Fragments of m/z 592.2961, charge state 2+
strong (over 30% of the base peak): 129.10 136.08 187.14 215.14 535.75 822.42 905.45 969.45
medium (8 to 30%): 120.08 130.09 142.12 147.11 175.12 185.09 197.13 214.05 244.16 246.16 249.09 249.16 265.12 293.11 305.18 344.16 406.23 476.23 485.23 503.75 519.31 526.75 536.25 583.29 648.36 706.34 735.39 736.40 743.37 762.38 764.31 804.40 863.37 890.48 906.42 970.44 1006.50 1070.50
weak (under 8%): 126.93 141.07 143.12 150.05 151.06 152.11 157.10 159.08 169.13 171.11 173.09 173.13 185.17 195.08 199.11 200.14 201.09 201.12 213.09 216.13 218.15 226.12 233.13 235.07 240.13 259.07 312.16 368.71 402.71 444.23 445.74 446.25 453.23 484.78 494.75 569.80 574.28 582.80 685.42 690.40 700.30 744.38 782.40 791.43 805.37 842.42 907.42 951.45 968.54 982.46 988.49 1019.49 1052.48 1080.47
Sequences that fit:
1. ITM(+15.99)SSELTSAK	0.99
Molecular formula: C48H86N12O20S
Mass error: -2.2 ppm
Share of listed intensity explained: 61%
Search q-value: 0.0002
Observed mass: 1182.578 Da
Assignments:
  129.10 y1-18
  130.09 y1-17
  141.07 SA-18 internal
  147.11 y1
  159.08 SA internal
  187.14 a2
  197.13 b2-18
  200.14 y2-18
  201.12 y2-17
  215.14 b2
  218.15 y2
  235.07 M(+15.99)S internal
  249.09 TM(+15.99) internal
  305.18 y3
  344.16 b3-18
  402.71 y8-18^2
  406.23 y4
  453.23 y9-64^2
  476.23 y9-18^2
  485.23 y9^2
  503.75 y10-64^2
  526.75 y10-18^2
  535.75 y10^2
  583.29 precursor-18^2
  648.36 y6
  735.39 y7
  804.40 y8-18
  822.42 y8
  905.45 y9-64
  951.45 y9-18
  969.45 y9
  1006.50 y10-64
  1070.50 y10

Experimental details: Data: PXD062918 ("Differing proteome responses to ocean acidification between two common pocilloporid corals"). This sample is of Stylophora pistillata origin. Tissue lysed in 5% SDS buffer with grinding and sonication, reduced (DTT), alkylated (IAA), ethanol-precipitated, digested with trypsin, C18 SPE desalted; label-free LC-MS/MS on Q Exactive HF (P. damicornis) and Orbitrap Fusion Lumos. Conditions of this sample: material: whole body tissue; treatment: seawater pCO2 ~940 ppm; time: 62 days; medium: seawater at 28 C; method: Q Exactive HF, label-free. The digesting enzyme was trypsin. Fragmentation was carried out by HCD.